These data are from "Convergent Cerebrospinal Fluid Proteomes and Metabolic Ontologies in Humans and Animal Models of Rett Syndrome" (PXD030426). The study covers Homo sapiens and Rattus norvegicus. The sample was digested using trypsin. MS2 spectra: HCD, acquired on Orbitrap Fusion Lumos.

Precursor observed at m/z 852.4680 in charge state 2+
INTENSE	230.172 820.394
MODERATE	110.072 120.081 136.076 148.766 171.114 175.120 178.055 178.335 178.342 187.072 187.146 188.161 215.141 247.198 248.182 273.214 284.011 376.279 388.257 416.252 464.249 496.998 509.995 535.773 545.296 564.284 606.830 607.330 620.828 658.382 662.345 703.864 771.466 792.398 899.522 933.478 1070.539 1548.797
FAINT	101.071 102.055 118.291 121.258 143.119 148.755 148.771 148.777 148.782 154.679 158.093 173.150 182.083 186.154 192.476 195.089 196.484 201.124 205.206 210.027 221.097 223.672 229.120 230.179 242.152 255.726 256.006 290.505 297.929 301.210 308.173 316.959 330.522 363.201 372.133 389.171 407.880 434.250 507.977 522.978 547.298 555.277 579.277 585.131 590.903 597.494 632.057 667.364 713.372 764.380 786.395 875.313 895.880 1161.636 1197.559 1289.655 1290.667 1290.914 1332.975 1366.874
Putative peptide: [TMT6plex]-WELLQQVNTSTR (secure, 99%)
PTMs: a TMT 6/10/11-plex tag on the N-terminus
Calculated monoisotopic mass: 1702.9205 Da
Mass error: +0.5 ppm
Explained intensity: 27%
Bonds covered: 8 of 11
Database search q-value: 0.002
Protein: Keratin, type II cytoskeletal 1b (Krt77, Q6IG01)
Taxon: Rattus norvegicus
Assigned peaks:
mz,ion
101.071,imm(Q)
102.055,imm(E)
158.093,y1-NH3
175.120,y1
230.172,intact tag
363.201,y3
388.257,a1
416.252,b1
464.249,y4
545.296,b2
658.382,b3
771.466,b4
899.522,b5
933.478,y8